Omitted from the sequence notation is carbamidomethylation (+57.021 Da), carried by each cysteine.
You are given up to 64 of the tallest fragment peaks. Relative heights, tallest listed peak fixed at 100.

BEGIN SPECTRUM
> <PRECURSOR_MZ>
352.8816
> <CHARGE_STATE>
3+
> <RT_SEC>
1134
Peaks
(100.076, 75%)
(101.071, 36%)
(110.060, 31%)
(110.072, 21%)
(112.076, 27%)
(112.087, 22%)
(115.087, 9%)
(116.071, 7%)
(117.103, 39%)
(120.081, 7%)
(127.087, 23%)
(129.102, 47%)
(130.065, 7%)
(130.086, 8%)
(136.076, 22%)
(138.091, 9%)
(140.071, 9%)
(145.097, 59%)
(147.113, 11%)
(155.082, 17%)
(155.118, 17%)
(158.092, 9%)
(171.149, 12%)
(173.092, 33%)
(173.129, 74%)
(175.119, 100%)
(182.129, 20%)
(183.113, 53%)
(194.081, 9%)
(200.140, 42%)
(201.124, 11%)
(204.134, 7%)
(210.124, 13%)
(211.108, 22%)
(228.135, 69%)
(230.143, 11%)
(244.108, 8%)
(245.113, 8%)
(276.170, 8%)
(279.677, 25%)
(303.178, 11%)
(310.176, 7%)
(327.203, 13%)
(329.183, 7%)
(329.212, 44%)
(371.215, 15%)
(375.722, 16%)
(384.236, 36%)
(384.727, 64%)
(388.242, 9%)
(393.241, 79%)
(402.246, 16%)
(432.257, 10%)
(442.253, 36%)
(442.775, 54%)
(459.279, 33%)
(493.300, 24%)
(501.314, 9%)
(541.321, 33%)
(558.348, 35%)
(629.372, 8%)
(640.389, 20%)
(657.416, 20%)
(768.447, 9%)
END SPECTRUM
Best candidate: ATVQVVAGRR
Reliability: near certain
Not ruled out: -
Modified residues: none | Precursor mass error: +2.8 ppm | Cleavages seen: 8 of 9 | Source protein: Thiol proteinase inhibitor (KNG1, A0A5F5PUE2) | Protein's organism: Equus caballus | Observed mass: 1055.623 Da
Assignments: 101.071 immonium Q; 112.087 immonium R-NH3; 145.097 a2; 155.082 b2-H2O; 158.092 y1-NH3; 173.092 b2; 173.129 int. TV-CO; 175.119 y1; 183.113 int. TV-H2O; 200.140 int. VQ-CO; 201.124 int. TV; 228.135 int. VQ; 230.143 y4++; 279.677 y5++; 327.203 int. VQV; 329.183 int. TVQ; 329.212 y6++; 371.215 y3-NH3; 384.236 int. VAGR; 384.727 y7-NH3++; 388.242 y3; 393.241 y7++; 442.253 y4-NH3; 442.775 y8++; 459.279 y4; 493.300 y9++; 541.321 y5-NH3; 558.348 y5; 640.389 y6-NH3; 657.416 y6; 768.447 y7-NH3

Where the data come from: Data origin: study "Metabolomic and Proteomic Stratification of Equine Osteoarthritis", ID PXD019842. The sample was taken from Equus caballus. Experimental condition: material: synovial fluid; extract: ProteoMiner depleted. Digestion protease: trypsin. Instrument of acquisition: Q Exactive.